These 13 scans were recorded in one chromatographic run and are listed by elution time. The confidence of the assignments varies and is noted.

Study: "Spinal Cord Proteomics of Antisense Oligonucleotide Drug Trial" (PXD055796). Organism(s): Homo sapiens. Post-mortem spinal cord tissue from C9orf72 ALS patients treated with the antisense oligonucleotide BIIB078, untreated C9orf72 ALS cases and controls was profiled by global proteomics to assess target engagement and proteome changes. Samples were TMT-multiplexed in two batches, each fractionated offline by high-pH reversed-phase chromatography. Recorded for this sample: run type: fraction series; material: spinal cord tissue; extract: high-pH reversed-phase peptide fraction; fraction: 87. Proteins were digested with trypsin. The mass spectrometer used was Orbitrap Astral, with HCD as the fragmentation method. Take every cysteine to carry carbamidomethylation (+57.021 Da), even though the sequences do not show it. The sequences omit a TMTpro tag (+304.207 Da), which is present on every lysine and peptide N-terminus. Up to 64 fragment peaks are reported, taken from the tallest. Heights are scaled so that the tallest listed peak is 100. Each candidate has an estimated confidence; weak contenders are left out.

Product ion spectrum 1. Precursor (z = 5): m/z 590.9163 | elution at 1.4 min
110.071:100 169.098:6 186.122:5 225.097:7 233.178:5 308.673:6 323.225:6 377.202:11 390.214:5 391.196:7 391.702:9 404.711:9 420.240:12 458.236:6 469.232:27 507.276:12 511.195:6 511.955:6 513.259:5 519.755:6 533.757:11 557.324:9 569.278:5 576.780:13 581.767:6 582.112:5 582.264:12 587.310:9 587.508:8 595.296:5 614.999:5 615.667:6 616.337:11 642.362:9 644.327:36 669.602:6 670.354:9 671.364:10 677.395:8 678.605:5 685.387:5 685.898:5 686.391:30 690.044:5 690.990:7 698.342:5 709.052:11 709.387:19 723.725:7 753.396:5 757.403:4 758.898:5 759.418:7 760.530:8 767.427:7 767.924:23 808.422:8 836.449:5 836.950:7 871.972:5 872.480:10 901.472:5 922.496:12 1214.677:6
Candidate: DSHHPARTAHYGSLPQ[Deamidated]KSHGR with an M+2 precursor (confidence 40%)
Annotation: 110.07 H immonium | 169.10 PA internal | 391.20 b4++ | 420.24 b1 | 507.28 b2 | 616.34 a3 | 644.33 b3 | 677.40 y10-H2O++ | 686.39 y10++ | 759.42 y11-NH3++ | 767.92 y11++ | 836.45 y12++ | 836.95 y12++ 13C | 871.97 y13++ | 872.48 y13++ 13C | 922.50 y14++

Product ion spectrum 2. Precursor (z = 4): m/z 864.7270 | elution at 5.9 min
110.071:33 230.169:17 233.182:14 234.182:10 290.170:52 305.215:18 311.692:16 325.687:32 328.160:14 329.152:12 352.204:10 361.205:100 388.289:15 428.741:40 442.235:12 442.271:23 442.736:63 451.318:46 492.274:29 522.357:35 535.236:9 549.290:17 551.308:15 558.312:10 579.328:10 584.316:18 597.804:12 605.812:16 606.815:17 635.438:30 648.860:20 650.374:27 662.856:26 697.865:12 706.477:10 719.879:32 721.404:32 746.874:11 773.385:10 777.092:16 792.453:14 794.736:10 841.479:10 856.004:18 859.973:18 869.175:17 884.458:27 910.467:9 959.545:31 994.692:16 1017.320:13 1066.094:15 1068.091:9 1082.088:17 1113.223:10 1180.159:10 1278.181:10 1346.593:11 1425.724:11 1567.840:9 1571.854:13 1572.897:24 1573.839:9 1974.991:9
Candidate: HHAAYVNNLNVTEEKYQEALAK with an M+1 precursor (confidence 99%)
Modified residues: only the fixed ones
Bonds covered: 15 of 21
Protein: Superoxide dismutase [Mn], mitochondrial (SOD2, P04179)
Annotation: 110.07 H immonium | 290.17 b2++ | 305.22 intact tag | 325.69 b3++ | 328.16 VNN internal | 352.20 b4-H2O++ | 361.21 b4++ | 442.24 b9+++ | 442.27 b1 | 442.74 b5++ | 451.32 y1 | 492.27 b6++ | 522.36 y2 | 549.29 b7++ | 579.33 b2 | 597.80 b8-NH3++ | 635.44 y3 | 650.37 b3 | 662.86 b9++ | 706.48 y4 | 719.88 b10++ | 721.40 b4 | 777.09 b15+++ | 859.97 precursor-H2O++++ | 884.46 b5 | 959.55 y11++ | 1066.09 y13++

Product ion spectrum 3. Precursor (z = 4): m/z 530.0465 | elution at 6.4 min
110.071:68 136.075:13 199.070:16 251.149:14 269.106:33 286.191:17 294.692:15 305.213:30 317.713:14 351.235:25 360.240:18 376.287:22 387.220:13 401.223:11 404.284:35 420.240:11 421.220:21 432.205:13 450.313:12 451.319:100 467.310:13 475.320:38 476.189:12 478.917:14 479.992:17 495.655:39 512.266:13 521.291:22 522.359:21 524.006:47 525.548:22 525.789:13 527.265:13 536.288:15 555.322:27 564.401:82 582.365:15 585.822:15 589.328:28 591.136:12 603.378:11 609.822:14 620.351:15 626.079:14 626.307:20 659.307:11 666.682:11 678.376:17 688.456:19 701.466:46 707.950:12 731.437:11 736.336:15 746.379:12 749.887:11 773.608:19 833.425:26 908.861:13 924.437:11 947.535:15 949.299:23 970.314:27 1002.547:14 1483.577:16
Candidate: DTVCSGVTSAVNVAK with an M+1 precursor (confidence 55%)
Annotation: 305.21 intact tag | 420.24 b1 | 451.32 y1 | 521.29 b2 | 522.36 y2 | 525.55 precursor-NH3++++ | 620.35 b3 | 924.44 b6

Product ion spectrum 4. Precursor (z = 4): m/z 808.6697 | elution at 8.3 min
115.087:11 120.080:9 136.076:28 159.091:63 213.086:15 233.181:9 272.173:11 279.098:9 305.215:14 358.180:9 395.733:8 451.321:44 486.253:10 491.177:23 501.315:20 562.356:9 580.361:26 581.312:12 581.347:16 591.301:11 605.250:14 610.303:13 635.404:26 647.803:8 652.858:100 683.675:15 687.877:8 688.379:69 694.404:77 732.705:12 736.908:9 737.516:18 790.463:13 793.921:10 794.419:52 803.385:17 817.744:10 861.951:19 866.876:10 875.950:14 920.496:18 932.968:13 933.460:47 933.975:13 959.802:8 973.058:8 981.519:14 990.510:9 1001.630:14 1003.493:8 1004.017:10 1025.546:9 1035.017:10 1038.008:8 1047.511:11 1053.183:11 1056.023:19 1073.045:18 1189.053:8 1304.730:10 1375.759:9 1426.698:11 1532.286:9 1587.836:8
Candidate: KYTMGDAPDYDRSQ[Deamidated]WLNEK with an M+1 precursor (confidence 85%)
Modified residues: deamidation on Q14
Bonds covered: 11 of 18
Annotation: 136.08 Y immonium | 159.09 W immonium | 213.09 PD internal | 279.10 DY internal | 305.22 intact tag | 395.73 y4-NH3++ | 451.32 y1 | 491.18 PDYD internal | 501.32 b3++ | 562.36 y2-H2O | 580.36 y2 | 652.86 b6++ | 688.38 b7++ | 694.40 y3 | 736.91 b8++ | 737.52 b1 | 790.46 y4-NH3 | 794.42 b9++ | 875.95 b10++ | 933.46 b11++ | 1001.63 b3 | 1304.73 b6 | 1375.76 b7 | 1587.84 b9

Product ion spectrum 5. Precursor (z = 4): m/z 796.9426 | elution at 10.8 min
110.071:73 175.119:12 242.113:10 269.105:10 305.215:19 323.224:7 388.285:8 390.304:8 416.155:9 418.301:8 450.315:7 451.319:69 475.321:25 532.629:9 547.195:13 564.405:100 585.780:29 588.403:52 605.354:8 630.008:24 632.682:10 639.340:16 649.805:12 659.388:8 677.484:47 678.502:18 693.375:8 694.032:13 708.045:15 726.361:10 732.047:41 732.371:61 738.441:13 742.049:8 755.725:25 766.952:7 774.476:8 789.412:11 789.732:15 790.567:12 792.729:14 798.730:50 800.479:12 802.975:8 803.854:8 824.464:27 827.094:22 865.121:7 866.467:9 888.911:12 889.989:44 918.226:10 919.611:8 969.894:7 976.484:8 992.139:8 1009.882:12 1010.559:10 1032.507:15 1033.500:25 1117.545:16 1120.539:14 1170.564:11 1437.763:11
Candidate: LGLPDENKGDMHYDAEIILK with an M+1 precursor (confidence 99%)
Modified residues: only the fixed ones
Bonds covered: 15 of 19
Protein: Chloride channel CLIC-like protein 1 (CLCC1, Q96S66)
Annotation: 110.07 H immonium | 269.11 MH internal | 305.22 intact tag | 390.30 a1 | 416.16 HYD internal | 418.30 b1 | 451.32 y1 | 475.32 b2 | 547.20 DMHY internal | 564.41 y2 | 588.40 b3 | 605.35 KGD internal | 639.34 b12+++ | 677.48 y3 | 732.05 b14+++ | 738.44 b8++ | 755.73 b15+++ | 766.95 b9++ | 790.57 y4 | 798.73 b16+++ | 800.48 b5 | 824.46 b10++ | 889.99 b11++ | 919.61 y5

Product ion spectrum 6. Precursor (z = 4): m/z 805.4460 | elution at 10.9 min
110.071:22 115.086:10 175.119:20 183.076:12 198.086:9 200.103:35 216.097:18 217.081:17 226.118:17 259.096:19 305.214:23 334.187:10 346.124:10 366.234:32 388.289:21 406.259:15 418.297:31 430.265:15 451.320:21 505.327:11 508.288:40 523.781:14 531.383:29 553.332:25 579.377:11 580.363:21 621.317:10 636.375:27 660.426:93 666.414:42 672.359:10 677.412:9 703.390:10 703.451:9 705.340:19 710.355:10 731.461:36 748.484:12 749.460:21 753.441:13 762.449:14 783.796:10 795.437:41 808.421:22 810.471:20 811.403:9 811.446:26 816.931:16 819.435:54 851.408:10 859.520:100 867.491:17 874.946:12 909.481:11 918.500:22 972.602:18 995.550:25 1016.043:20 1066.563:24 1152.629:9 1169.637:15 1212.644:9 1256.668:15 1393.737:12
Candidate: LLEAQIATGGVIDPVHSHRVPVDVAYR with an M+2 precursor (confidence 90%)
Modified residues: only the fixed ones
Bonds covered: 10 of 26
Annotation: 110.07 H immonium | 175.12 y1 | 198.09 TGG-H2O internal | 216.10 TGG internal | 305.21 intact tag | 334.19 PVH internal | 418.30 b1 | 508.29 y4 | 531.38 b2 | 660.43 b3 | 672.36 y25++++ | 731.46 b4 | 819.44 y7 | 859.52 b5 | 918.50 y8 | 972.60 b6

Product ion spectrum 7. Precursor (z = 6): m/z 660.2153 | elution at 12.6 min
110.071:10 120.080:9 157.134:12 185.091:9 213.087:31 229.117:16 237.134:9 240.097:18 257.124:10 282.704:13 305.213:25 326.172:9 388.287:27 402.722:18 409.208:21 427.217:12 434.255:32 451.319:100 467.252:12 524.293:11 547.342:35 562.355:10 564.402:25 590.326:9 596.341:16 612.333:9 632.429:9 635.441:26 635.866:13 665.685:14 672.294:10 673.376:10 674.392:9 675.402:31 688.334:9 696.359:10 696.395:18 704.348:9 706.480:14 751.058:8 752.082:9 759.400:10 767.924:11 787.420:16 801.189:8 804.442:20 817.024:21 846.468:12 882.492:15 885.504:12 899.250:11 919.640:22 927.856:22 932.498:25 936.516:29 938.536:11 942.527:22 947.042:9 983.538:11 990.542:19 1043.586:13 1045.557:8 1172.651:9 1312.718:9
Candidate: ELQEQLAR[Deamidated]QQVHVELDVAKPDLTAALK (confidence 70%) / ELQEQLARQ[Deamidated]QVHVELDVAKPDLTAALK (confidence 10%) / ELQEQLARQQ[Deamidated]VHVELDVAKPDLTAALK (confidence 10%)
Same sequence; the site is what is uncertain.
Protein: Glial fibrillary acidic protein (GFAP, P14136)
Annotation (best match): 110.07 H immonium | 282.70 y2++ | 305.21 intact tag | 326.17 PDL internal | 427.22 PDLT internal | 434.26 b1 | 451.32 y1 | 547.34 b2 | 564.40 y2 | 635.44 y3 | 675.40 b3 | 706.48 y4 | 787.42 b4-NH3 | 804.44 b4 | 932.50 b5 | 1045.56 b15-NH3++

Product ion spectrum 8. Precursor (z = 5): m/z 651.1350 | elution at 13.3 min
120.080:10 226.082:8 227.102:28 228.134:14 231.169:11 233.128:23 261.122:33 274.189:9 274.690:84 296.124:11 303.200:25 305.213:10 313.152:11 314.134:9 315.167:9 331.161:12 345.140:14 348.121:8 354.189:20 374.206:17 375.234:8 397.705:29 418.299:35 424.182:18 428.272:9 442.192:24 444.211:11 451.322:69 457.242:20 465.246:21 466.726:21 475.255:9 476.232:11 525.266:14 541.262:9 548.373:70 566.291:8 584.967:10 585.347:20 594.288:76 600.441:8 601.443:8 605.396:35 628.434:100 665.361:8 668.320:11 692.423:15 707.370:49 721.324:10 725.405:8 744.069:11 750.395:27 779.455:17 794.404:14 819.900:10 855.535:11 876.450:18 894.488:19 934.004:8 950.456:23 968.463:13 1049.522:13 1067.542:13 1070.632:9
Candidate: CELSSSVQTDINLPYLTMDSSGPK with an M+1 precursor (confidence 99%)
Modified residues: only the fixed ones
Bonds covered: 13 of 23
Protein: Stress-70 protein, mitochondrial (HSPA9, P38646)
Annotation: 228.13 VQ internal | 233.13 PY-CO internal | 261.12 PY internal | 274.69 y2++ | 303.20 y3++ | 305.21 intact tag | 315.17 SVQ internal | 345.14 QTD internal | 348.12 TMD internal | 374.21 LPY internal | 444.21 VQTD internal | 451.32 y1 | 465.25 b1 | 475.26 PYLT internal | 548.37 y2 | 566.29 a2 | 594.29 b2 | 605.40 y3 | 692.42 y4 | 707.37 b3 | 721.32 PYLTMD internal | 750.40 y11++ | 779.46 y5 | 794.40 b4 | 894.49 y6 | 950.46 b6-H2O | 968.46 b6 | 1049.52 b7-H2O | 1067.54 b7

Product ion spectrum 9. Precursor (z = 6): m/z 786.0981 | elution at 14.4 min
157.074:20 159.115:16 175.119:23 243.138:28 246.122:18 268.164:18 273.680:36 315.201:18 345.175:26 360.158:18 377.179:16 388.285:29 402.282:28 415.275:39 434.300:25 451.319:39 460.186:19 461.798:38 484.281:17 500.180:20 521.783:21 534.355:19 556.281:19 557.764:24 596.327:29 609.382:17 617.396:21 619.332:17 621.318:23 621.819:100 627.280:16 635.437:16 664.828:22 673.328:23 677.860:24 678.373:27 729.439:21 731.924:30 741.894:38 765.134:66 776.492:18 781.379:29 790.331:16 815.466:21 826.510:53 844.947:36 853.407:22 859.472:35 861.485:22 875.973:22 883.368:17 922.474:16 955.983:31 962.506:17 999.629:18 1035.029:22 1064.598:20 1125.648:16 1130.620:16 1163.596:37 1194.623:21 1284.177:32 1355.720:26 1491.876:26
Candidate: VHEEEIAELQAQIQYAQISVEMDVTKPDLSAALK with an M+2 precursor (confidence 55%)
Annotation: 451.32 y1 | 621.32 b8++ | 621.82 b8++ 13C | 635.44 y3 | 677.86 b9++ | 741.89 b10++ | 826.51 y10++ | 1035.03 b15-NH3++ | 1284.18 b20-NH3++

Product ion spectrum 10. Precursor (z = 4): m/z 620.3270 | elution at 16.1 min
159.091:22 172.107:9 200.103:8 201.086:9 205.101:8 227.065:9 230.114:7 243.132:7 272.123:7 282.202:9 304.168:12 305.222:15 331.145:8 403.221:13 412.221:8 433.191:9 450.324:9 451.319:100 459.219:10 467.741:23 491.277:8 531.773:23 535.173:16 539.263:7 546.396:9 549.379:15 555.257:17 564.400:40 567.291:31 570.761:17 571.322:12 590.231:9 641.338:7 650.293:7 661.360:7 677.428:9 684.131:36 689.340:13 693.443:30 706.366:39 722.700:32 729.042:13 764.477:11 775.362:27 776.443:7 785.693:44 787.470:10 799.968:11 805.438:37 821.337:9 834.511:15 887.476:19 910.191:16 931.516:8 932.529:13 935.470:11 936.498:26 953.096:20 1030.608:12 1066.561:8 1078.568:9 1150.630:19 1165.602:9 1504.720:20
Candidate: N[Deamidated]ATNVEQAFMTMAAEIK (confidence 80%) / NATN[Deamidated]VEQAFMTMAAEIK (confidence 5%)
Same sequence; the site is what is uncertain.
Annotation (best match): 272.12 AAE internal | 451.32 y1 | 491.28 b2 | 564.40 y2 | 689.34 b4-NH3 | 693.44 y3 | 706.37 b4 | 764.48 y4 | 805.44 b5 | 935.47 y14-NH3++

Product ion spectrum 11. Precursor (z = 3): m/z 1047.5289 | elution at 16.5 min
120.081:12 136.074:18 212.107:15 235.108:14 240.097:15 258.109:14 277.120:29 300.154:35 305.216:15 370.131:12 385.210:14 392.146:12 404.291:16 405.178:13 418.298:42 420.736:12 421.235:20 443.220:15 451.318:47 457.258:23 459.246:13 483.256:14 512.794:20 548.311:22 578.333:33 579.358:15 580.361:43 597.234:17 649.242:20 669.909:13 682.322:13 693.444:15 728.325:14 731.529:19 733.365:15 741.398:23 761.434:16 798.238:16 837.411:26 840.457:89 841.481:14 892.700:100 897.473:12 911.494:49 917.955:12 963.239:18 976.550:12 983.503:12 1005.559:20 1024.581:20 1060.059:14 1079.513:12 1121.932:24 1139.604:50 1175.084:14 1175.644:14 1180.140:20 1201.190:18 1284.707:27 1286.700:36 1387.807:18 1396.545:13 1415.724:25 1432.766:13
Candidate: LCYVALDFEQE[Dehydrated]MATAASSSSLEK (confidence 25%) / LCYVALDFEQEMAT[Dehydrated]AASSSSLEK (confidence 15%) / LCYVALDFEQEMATAAS[Dehydrated]SSSLEK (confidence 10%) / LCYVALDFEQEMATAASS[Dehydrated]SSLEK (confidence 10%)
Same sequence; the site is what is uncertain.
Annotation (best match): 120.08 F immonium | 136.07 Y immonium | 300.15 ALD internal | 305.22 intact tag | 392.15 DFE internal | 405.18 FEQ internal | 418.30 b1 | 451.32 y1 | 578.33 b2 | 580.36 y2 | 693.44 y3 | 741.40 b3 | 840.46 b4 | 911.49 b5 | 1024.58 b6 | 1139.60 b7 | 1284.71 y10 | 1286.70 b8 | 1415.72 b9

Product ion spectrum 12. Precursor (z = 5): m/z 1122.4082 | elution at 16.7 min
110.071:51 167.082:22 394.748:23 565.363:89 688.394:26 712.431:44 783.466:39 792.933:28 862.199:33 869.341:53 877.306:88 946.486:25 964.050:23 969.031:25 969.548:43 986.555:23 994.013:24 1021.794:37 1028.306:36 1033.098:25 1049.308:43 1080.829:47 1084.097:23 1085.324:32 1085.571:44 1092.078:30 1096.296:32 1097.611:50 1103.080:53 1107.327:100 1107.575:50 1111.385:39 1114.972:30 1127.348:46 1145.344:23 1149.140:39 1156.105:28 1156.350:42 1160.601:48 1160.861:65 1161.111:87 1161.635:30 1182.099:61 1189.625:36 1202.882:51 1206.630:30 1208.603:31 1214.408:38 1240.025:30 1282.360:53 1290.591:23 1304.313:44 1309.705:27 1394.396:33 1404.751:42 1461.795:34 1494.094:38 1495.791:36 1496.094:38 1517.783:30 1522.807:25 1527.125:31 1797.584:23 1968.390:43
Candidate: LQIQCVVEDDKVGTDLLEEEITKFEEHVQSVDIAAFNK with an M+2 precursor (confidence 60%)
Annotation: 110.07 H immonium | 565.36 y2 | 712.43 y3 | 783.47 y4 | 969.03 b11++ | 1097.61 b14++ | 1282.36 b25+++ | 1461.80 b20++

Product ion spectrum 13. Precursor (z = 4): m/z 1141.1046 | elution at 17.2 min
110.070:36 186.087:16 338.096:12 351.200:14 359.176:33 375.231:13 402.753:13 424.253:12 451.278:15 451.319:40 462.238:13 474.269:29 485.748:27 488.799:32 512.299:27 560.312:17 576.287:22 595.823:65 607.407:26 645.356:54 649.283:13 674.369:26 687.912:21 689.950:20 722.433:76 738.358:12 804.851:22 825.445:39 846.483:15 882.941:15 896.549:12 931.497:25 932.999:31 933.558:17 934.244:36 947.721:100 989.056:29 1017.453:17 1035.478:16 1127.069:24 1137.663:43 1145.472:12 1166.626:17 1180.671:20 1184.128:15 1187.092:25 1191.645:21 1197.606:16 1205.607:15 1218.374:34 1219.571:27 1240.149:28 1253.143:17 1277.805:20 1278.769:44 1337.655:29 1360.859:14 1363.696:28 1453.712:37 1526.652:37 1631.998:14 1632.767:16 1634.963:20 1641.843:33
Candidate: RGTGGVDTAAVGGVFDVSNADRLGFSEVELVQMVVDGVK with an M+2 precursor (confidence 45%) / RGTGGVDTAAVGGVFDVSN[Deamidated]ADRLGFSEVELVQMVVDGVK with an M+1 precursor (confidence 10%)
Either deamidation, or the instrument picked a heavier isotope.
Annotation (best match): 359.18 VQM internal | 451.32 y1 | 595.82 b10++ | 607.41 y3 | 645.36 b11++ | 722.43 y4 | 825.45 b15++